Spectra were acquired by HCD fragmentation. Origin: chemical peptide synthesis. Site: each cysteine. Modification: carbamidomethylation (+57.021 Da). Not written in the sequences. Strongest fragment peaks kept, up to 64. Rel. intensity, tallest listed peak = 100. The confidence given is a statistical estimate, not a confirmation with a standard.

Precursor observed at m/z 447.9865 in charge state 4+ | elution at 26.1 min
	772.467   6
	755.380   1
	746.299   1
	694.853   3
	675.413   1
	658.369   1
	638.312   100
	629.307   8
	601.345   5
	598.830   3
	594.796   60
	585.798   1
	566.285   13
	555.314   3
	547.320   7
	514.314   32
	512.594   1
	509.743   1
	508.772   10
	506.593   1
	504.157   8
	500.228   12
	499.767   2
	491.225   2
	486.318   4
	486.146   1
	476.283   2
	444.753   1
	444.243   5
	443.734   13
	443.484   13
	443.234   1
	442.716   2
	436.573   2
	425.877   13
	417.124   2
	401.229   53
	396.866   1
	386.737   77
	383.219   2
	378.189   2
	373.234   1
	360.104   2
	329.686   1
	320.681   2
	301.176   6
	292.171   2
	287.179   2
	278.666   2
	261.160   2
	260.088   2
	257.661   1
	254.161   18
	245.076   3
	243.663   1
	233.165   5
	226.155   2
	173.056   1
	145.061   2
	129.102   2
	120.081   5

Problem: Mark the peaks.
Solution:
y4: 476.283
y5: 547.320
y6: 675.413
y7: 772.467
y7++: 386.737
y9++: 508.772
y10++: 566.285
y11++: 594.796
y11+++: 396.866
y12++: 638.312
y12+++: 425.877
y13++: 694.853
y14+++: 512.594
b2: 254.161
b3: 401.229
b4: 514.314
b4++: 257.661
b5: 601.345
b5++: 301.176
b6: 658.369
b6++: 329.686
y9-H2O++: 499.767
y12-H2O++: 629.307
b3-H2O: 383.219
b5-H2O++: 292.171
b6-H2O++: 320.681
b7-H2O: 755.380
b8-H2O++: 442.716
b9-H2O++: 500.228
a3: 373.234
a4: 486.318
parent-H2O++++: 443.484
parent-NH3++++: 443.734
internal SG: 145.061
internal GD: 173.056
internal PK: 226.155
internal FL-CO: 233.165
internal DE: 245.076
internal SGD: 260.088
internal FL: 261.160
internal DED: 360.104
internal GDED: 417.124
imm F: 120.081

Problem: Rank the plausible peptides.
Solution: RPFLSGDEDPKASTLR
Probability: 99%

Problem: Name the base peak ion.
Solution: m/z 638.312, ion y12++, the last 12 residues (SGDEDPKASTLR), charge 2+.